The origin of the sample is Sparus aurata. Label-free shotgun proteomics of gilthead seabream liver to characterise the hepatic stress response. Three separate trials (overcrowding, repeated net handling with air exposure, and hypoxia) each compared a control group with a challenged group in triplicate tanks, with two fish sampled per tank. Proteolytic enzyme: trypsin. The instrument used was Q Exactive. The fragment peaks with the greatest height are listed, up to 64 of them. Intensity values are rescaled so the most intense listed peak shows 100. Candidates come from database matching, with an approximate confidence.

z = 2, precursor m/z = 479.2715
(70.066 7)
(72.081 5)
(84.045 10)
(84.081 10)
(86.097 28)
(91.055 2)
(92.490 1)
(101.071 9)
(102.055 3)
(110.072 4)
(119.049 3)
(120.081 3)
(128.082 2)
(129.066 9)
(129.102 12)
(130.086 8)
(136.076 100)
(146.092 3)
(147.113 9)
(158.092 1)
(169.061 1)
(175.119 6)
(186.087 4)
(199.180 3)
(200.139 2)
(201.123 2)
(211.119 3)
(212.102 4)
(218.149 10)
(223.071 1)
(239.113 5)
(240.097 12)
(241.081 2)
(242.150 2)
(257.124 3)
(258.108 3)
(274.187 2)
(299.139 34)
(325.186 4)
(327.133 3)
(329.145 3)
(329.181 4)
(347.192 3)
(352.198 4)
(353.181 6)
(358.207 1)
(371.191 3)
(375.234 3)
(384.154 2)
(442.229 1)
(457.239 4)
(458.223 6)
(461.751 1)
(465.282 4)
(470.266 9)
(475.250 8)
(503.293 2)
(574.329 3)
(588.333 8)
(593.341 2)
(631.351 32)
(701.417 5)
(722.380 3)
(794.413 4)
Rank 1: QQLIQEAK 99%
Modified residues: none | Calculated monoisotopic mass: 956.5291 Da | Matched intensity: 42% | Protein: Glucosidase 2 subunit beta (PRKCSH, A0A671V788) | Location: 146-153 | Species: Sparus aurata | Neutral mass: 956.528 Da
What each peak is:
147.113	y(1)
218.149	y(2)
347.192	y(3)
475.250	y(4)
588.333	y(5)
701.417	y(6)
257.124	b(2)
129.102	y(1)-H2O
130.086	y(1)-NH3
200.139	y(2)-H2O
201.123	y(2)-NH3
329.181	y(3)-H2O
457.239	y(4)-H2O
458.223	y(4)-NH3
239.113	b(2)-H2O
240.097	b(2)-NH3
352.198	b(3)-H2O
353.181	b(3)-NH3
465.282	b(4)-H2O
593.341	b(5)-H2O
722.380	b(6)-H2O
101.071	a(1)
470.266	prec-H2O 2+
329.145	int(QEA)
371.191	int(IQE)
442.229	int(IQEA)
84.045	imm(E-H2O)
84.081	imm(K-NH3)
86.097	imm(L/I)
102.055	imm(E)
Likely also present: YYGAQTVR, 2+, precursor 479.24. Ions: y(1) 175.119, y(2) 274.187, b(2) 327.133, y(3) 375.234, b(3) 384.154, y(4) 503.293, y(5) 574.329, y(6) 631.351, y(7) 794.413